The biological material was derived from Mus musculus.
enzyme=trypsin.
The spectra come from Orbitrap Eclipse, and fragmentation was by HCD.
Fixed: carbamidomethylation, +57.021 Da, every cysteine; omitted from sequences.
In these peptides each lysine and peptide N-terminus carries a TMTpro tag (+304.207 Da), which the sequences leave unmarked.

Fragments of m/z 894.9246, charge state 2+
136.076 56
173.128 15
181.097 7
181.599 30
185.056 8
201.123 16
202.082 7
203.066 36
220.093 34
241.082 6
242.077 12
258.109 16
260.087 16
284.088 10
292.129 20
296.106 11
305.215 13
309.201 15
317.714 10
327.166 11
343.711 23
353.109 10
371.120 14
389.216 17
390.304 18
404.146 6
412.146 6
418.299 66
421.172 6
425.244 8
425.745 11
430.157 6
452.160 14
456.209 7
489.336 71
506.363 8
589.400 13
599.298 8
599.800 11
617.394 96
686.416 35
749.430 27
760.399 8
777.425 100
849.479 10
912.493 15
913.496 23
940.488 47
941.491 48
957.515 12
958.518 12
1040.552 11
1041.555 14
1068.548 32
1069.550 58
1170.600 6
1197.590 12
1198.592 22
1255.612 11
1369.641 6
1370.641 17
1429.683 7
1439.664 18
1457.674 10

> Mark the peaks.
136.076 imm(Y), 173.128 internal-SL-CO, 201.123 internal-SL, 202.082 y2-H2O+, 203.066 y2-NH3+, 220.093 y2+, 242.077 internal-GDS-H2O, 258.109 internal-QE, 260.087 internal-GDS, 292.129 internal-YQ, 305.215 cleaved tag, 390.304 a1+, 418.299 b1+, 421.172 internal-YQE, 430.157 internal-QEGD, 452.160 internal-QCY, 489.336 b2+, 589.400 a3+, 617.394 b3+, 749.430 a4+, 760.399 b4-NH3+, 777.425 b4+, 912.493 a5+, 940.488 b5+, 941.491 b5+ isotope, 1040.552 a6+, 1068.548 b6+, 1197.590 b7+, 1369.641 b9+

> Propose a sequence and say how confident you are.
LAQCYQEGDSLSN
Estimated confidence: 99%

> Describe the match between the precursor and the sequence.
The calculated m/z is 894.9233, so the error is +1.4 ppm.